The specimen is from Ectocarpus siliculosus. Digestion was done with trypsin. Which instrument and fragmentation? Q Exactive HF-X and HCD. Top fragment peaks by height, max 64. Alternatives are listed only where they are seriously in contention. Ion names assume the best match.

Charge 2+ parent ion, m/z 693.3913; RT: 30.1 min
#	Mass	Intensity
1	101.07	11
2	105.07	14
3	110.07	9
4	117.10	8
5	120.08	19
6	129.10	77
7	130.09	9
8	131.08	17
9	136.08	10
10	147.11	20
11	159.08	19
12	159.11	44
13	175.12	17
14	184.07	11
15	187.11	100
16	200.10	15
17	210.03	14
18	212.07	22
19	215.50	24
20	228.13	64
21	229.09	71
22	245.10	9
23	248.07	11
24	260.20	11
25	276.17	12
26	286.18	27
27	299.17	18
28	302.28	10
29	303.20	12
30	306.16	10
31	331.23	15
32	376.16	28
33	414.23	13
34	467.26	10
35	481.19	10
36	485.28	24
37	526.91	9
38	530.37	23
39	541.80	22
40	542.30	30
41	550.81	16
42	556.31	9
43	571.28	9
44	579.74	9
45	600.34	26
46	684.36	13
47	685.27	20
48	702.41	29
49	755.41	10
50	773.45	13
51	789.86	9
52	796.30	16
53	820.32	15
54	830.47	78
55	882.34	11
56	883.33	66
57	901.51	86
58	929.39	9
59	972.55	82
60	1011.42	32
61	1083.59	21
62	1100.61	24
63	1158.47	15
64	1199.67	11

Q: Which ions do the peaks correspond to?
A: 147.11 is y1; 260.20 is y2; 331.23 is y3; 530.37 is y5; 702.41 is y7; 773.45 is y8; 830.47 is y9; 901.51 is y10; 972.55 is y11; 1100.61 is y12; 550.81 is y12^2+; 1199.67 is y13; 600.34 is y13^2+; 187.11 is b2; 286.18 is b3; 414.23 is b4; 485.28 is b5; 556.31 is b6; 684.36 is b8; 129.10 is y1-18; 130.09 is y1-17; 1083.59 is y12-17; 541.80 is y12-18^2+; 542.30 is y12-17^2+; 467.26 is b5-18; 159.11 is a2; 200.10 is internal-QA; 228.13 is internal-VQ; 299.17 is internal-VQA; 101.07 is imm. Q

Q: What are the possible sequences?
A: SVVQAAGAGDAKALK
Conf.: confident, 99%

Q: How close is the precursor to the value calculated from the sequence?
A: Compared with the calculated m/z (693.3910), the error amounts to +0.4 ppm.